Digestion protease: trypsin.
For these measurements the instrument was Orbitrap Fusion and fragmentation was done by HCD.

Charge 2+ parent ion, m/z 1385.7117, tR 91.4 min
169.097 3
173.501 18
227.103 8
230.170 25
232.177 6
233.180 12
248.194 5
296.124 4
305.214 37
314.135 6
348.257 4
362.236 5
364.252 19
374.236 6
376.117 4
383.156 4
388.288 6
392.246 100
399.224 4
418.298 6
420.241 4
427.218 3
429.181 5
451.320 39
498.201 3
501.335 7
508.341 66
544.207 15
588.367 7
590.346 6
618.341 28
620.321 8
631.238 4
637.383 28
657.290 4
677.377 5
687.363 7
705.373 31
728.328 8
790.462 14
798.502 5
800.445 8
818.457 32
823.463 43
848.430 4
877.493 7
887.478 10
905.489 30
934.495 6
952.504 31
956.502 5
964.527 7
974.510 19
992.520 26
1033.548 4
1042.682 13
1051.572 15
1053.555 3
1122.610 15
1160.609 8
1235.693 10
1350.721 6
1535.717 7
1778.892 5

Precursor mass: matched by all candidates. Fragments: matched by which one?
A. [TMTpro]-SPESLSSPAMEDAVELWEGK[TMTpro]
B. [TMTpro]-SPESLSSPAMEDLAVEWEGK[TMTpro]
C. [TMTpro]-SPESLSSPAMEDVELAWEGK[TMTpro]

Answer: B
b and y ions that find a matching peak: 15 for A, 18 for B and 15 for C.

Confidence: 99%
Annotation:
392.25: b1
508.34: y2
823.46: y4
451.32: y1
305.21: tag ion
818.46: b5
952.50: y5
705.37: b4
905.49: b6
618.34: b3
637.38: y3
992.52: b7
974.51: b7-H2O
364.25: a1
1122.61: y7
544.21: PAMED internal
1051.57: y6
790.46: a5
887.48: b6-H2O
1235.69: y8
800.45: b5-H2O
227.10: PE internal
1160.61: b9
687.36: b4-H2O
877.49: a6
964.53: a7
1535.72: b12
314.14: PES internal
934.50: y5-H2O
1350.72: y9
590.35: a3
677.38: a4
429.18: PAME internal
1778.89: y13
399.22: DLAV internal
376.12: MED internal
657.29: PAMEDL internal
296.12: PES-H2O internal
169.10: PA internal
427.22: PESL internal